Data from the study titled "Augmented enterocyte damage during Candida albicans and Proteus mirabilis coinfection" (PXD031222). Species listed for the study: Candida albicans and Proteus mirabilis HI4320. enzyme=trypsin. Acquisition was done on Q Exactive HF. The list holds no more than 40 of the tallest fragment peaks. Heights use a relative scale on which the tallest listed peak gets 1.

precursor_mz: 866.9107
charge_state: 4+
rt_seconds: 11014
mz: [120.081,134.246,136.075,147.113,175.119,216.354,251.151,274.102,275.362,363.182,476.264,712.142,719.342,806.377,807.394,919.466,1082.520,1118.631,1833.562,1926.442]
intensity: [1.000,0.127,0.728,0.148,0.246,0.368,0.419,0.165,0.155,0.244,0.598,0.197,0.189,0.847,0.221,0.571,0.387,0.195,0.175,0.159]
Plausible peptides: {"LHQDYWPQHYPEIAASADFLYLSQDIGMR": "good, 90%"}
Mods: none; Chemical formula: C159H226N40O46S; Calculated mass: 3463.6296 Da; Error: -4.6 ppm; Backbone bonds with an ion: 8 of 28; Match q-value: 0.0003; Protein match: Hydrolase (PMI2875, B4EZB5); Location: 112-140; Taxon: Proteus mirabilis
Ions assigned: y1 +R (175.119) | y3 +GM (363.182) | y4 +I (476.264) | y6 +QD (719.342) | y7 +S (806.377) | y8 +L (919.466) | y9 +Y (1082.520) | b2 +LH (251.151) | internal SAD (274.102) | F immonium (120.081) | Y immonium (136.075)